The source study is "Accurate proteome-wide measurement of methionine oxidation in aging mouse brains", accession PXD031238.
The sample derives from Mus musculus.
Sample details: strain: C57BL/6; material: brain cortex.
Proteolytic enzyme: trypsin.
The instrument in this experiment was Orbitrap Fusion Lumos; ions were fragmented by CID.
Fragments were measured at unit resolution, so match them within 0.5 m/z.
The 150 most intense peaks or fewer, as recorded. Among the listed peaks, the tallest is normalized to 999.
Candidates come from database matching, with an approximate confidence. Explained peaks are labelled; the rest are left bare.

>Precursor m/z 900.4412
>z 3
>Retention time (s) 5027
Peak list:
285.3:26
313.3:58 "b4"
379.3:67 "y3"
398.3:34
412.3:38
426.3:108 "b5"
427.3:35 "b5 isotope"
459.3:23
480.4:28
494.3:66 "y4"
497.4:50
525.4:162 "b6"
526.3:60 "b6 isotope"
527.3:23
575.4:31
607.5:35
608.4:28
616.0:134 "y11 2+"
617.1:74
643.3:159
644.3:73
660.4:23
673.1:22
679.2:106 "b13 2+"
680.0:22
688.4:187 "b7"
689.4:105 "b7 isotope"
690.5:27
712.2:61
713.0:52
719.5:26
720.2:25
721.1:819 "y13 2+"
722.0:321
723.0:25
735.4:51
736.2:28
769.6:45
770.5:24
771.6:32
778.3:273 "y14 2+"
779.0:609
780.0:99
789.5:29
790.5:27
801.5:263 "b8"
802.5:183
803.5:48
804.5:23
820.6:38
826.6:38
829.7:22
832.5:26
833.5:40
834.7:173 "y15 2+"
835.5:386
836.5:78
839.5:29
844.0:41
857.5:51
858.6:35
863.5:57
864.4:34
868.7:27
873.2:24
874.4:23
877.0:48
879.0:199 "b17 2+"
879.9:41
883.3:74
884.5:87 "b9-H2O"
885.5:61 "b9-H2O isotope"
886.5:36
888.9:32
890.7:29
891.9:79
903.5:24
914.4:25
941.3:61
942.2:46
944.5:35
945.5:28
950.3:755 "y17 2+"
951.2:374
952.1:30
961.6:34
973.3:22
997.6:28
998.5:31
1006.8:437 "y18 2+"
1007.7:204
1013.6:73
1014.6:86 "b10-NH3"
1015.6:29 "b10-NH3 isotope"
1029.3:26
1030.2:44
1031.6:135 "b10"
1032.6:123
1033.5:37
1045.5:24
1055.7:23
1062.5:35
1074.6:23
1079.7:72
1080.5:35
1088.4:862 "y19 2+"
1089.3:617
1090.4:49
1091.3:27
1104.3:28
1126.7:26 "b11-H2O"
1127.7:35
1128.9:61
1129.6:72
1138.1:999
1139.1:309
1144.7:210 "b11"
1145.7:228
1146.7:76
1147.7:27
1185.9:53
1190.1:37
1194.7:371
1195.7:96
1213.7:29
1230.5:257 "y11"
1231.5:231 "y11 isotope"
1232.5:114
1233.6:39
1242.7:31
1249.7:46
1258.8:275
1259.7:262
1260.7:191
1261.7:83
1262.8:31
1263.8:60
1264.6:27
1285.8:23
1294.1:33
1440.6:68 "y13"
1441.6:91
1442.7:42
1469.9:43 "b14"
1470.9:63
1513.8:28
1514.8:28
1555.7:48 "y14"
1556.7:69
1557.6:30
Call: ALGAIVYITEIDPICALQACM[Oxidation]DGFR [confident]
Mods: oxidation on M21 | Chemical formula: C119H191N29O36S3 | Calculated monoisotopic mass: 2698.3169 Da | Matched intensity: 38% | Species: Mus musculus | Neutral mass: 2698.302 Da | Order taken from the database: A1-A4, T9-E10, C15-L17, Q18-M21, G23-R25